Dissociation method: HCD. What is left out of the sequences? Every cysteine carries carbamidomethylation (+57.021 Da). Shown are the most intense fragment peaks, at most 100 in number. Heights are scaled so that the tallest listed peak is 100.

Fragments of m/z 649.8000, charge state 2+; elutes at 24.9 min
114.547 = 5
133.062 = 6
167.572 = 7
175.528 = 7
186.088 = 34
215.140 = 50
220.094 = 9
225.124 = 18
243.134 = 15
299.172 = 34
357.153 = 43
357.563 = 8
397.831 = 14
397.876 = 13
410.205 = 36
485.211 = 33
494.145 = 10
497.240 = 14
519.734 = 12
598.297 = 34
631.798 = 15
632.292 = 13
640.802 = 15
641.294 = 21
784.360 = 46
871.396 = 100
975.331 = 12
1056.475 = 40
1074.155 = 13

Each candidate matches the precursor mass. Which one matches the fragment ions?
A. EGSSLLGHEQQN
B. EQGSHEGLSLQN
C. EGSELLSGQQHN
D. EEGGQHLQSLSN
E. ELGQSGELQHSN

Option E.

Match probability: 90%
Peak assignments: y1 133.062, internal GQ 186.088, a2 215.140, y2 220.094, b2-H2O 225.124, b2 243.134, internal LGQ 299.172, y3 357.153, b4-H2O 410.205, y4 485.211, b5-H2O 497.240, y10-H2O^2+ 519.734, y5 598.297, p-H2O^2+ 640.802, p-NH3^2+ 641.294, y7 784.360, y8 871.396, y10 1056.475